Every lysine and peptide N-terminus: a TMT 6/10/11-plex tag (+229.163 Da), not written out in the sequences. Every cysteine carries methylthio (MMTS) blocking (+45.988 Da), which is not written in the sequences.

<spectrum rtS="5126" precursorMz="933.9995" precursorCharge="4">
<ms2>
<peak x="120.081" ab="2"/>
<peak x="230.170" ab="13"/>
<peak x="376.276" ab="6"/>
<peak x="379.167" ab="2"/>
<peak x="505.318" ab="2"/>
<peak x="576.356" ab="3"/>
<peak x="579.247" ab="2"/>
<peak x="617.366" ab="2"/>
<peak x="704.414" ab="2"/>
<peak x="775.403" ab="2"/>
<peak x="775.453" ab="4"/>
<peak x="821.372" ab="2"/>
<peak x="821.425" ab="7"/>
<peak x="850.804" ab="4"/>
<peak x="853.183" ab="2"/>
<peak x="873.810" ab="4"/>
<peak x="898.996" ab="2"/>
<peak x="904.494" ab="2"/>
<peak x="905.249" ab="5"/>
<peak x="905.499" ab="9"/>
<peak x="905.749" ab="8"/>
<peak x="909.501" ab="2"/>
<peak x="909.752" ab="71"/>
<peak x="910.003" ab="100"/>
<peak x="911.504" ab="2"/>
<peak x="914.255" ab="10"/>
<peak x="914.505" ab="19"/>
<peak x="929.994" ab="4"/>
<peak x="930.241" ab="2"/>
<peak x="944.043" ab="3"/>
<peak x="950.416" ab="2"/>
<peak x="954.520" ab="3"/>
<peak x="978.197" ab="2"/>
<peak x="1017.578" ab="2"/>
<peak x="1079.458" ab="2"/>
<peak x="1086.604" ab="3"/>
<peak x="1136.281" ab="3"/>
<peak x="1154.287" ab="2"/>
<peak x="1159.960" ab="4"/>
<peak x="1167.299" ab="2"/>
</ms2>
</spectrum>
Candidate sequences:
  CAELEEELKTVTNNLKS[Phospho]LEAQAEK (confidence 0.70)
  CAELEEELKTVT[Phospho]NNLKSLEAQAEK (confidence 0.10)
  CAELEEELKT[Phospho]VTNNLKSLEAQAEK (confidence 0.10)
Precursor neutral mass: 3731.969 Da
Interpreted peaks for the leading candidate: 376.276 y1 +K; 505.318 y2 +E; 576.356 y3 +A; 704.414 y4 +Q; 775.453 y5 +A; 904.494 y6 +E; 1017.578 y7 +L; 379.167 b1 +C; 579.247 b3 +AE; 821.372 b5 +LE; 950.416 b6 +E; 1079.458 b7 +E; 775.403 b9++ +LK; 1086.604 y8-H3PO4; 909.501 precursor-H3PO4++++; 230.170 tag ion

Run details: Sample source (organism): Mus musculus. The sample: strain: C57BL/6J; material: quadriceps muscle; extract: TiO2 phosphopeptide enrichment (acetyl-lysine flow-through); sex: male; mixed groups: young, aged, aged + Corylin, pooled reference. Proteins were subjected to digestion with trypsin. For these measurements the instrument was Orbitrap Fusion Lumos.